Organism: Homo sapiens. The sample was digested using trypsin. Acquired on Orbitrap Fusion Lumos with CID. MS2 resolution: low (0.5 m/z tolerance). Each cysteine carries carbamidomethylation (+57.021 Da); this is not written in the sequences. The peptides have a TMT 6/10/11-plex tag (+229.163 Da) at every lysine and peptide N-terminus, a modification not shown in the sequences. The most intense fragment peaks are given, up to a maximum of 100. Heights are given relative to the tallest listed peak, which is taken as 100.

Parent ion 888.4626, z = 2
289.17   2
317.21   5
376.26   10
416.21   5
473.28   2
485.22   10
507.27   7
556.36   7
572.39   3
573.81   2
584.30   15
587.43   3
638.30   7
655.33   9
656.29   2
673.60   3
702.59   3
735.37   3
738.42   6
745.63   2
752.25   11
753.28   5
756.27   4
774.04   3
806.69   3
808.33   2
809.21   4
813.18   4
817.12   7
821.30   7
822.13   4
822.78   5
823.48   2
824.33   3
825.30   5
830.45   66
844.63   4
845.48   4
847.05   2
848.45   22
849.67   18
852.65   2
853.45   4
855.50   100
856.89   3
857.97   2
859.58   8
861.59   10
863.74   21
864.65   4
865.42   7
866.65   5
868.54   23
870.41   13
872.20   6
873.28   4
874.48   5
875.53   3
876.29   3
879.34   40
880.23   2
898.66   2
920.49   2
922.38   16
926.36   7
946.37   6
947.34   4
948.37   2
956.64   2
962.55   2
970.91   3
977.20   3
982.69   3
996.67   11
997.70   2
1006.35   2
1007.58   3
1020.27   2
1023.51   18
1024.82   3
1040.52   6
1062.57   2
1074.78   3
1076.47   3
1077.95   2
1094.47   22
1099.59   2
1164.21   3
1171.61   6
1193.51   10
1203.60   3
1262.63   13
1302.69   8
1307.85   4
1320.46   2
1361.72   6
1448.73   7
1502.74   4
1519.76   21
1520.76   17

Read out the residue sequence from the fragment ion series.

Precursor m/z 888.4626 at 2+ works out to 1774.911 Da neutral mass.

y fragments, read from the C-terminus, starting with one water and one proton (19.018):
y1 376.26: +357.24 = K(+229.16)
y2 507.27: +131.01 = M
y3 638.30: +131.03 = M
y4 752.25: +113.95 = N
y5 865.42: +113.17 = L/I
y6 922.38: +56.96 = G
y7 1023.51: +101.13 = T
y8 1094.47: +70.96 = A
y9 1193.51: +99.04 = V
Gap from the last y ion to MH+: 582.41 = a stretch that the mass alone does not identify

For the b series, read from the N-terminus and start from a proton (1.007):
b1 317.21: +316.20 = S with the terminal +229.16
b2 416.21: +99.00 = V
b? 753.28: +337.07 = a stretch that the mass alone does not identify

Between the cleavages of b 416.21 and y 1193.51, by the precursor mass: 167.21 = a stretch that the mass alone does not identify

Putting the steps together: SV[gap 167.21]VATGLNMMK. This is not a full sequence. Read L as L or I.

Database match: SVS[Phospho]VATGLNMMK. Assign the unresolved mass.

167.21 Da is S[Phospho], whose residues add up to 166.998.
Total: 1774.913 Da calculated, 1774.911 Da from the precursor.

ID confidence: 99%
Labelled peaks: 289.17 (a1), 317.21 (b1), 376.26 (y1), 416.21 (b2), 485.22 (b3-98), 507.27 (y2), 584.30 (b4-98), 638.30 (y3), 655.33 (b5-98), 656.29 (b5-98 isotope), 752.25 (y4), 753.28 (b5), 756.27 (b6-98), 848.45 (y5-17), 865.42 (y5), 879.34 (parent-18^2), 922.38 (y6), 926.36 (b8-98), 1023.51 (y7), 1040.52 (b9-98), 1076.47 (y8-18), 1094.47 (y8), 1171.61 (b10-98), 1193.51 (y9), 1262.63 (y10-98), 1302.69 (b11-98), 1361.72 (y11-98)